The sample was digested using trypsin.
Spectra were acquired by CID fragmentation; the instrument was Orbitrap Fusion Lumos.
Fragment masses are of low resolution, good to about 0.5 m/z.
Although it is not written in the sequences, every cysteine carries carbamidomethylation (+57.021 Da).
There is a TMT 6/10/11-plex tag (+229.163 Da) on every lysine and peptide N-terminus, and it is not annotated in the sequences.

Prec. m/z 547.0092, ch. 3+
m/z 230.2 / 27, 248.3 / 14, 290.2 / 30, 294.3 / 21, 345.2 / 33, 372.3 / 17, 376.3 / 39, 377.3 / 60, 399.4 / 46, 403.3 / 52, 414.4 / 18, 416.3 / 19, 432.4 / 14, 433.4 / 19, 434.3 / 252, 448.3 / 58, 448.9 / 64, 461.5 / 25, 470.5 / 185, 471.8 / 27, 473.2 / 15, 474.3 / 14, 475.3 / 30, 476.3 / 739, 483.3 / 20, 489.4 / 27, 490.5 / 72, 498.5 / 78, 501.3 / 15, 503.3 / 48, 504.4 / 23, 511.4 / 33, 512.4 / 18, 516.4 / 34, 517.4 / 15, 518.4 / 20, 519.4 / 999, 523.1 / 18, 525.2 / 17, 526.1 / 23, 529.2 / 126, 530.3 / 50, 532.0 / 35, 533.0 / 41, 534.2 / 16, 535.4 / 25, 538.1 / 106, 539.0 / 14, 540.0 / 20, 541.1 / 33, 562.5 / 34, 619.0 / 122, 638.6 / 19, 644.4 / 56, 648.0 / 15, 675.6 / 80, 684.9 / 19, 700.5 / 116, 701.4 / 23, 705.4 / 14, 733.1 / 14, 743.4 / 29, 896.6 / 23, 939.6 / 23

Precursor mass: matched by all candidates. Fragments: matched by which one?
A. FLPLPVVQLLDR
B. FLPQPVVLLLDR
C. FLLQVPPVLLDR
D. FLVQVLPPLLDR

The answer is A.

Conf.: high, 99%
Annotated peaks: y2+ 290.2, y3+ 403.3, y4+ 516.4, y5+ 644.4, y6+ 743.4, y8+ 939.6, y8++ 470.5, b1+ 377.3, b4+ 700.5, b6+ 896.6, b6++ 448.9, b8++ 562.5, b9++ 619.0, b10++ 675.6, b7-H2O++ 489.4, y4+ M+1 517.4, b4+ M+1 701.4